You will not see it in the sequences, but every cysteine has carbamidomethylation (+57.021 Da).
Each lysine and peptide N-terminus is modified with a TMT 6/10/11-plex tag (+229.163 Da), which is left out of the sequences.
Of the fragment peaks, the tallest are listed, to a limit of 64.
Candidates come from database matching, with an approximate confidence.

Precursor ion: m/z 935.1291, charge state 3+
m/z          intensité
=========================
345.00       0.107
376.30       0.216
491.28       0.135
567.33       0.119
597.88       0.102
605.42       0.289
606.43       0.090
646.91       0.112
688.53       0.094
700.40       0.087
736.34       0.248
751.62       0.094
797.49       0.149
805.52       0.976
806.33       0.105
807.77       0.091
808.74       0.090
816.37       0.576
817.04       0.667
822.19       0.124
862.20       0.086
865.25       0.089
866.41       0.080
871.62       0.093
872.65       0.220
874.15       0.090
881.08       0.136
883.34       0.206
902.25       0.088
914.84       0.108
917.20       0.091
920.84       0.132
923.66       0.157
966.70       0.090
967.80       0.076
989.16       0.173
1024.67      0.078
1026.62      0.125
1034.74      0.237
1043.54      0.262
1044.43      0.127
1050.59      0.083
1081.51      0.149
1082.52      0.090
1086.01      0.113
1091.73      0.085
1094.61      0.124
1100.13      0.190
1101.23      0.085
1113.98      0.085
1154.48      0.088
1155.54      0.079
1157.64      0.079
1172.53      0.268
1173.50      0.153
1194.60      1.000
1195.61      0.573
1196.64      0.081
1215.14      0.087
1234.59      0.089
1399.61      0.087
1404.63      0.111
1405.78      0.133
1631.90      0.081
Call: LM[Oxidation]SSNSTDLPLNIECFMNDK
Probability correct: 0.99
Competing matches: none
Explained intensity: 60%
Bonds covered: 12 of 19
Protein's organism: Homo sapiens
Identified fragments: 376.30 y1, 491.28 y2, 605.42 y3, 736.34 y4, 883.34 y5, 1043.54 y6, 1172.53 y7, 1399.61 y9, 700.40 y9++, 805.52 y11++, 862.20 y12++, 1113.98 y17++, 1157.64 y18++, 1081.51 b8, 1194.60 b9, 1404.63 b11, 1631.90 b13, 816.37 b13++, 881.08 b14++, 1034.74 b16++, 1100.13 b17++, 1154.48 y7-H2O, 606.43 y3 isotope, 1044.43 y6 isotope, 1082.52 b8 isotope, 1173.50 y7 isotope, 1195.61 b9 isotope

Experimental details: The sample was sourced from Homo sapiens. Conditions of this sample: fraction: 17. Digested with trypsin. For these measurements the instrument was Orbitrap Fusion Lumos and fragmentation was done by CID. Fragment tolerance: 0.5 m/z.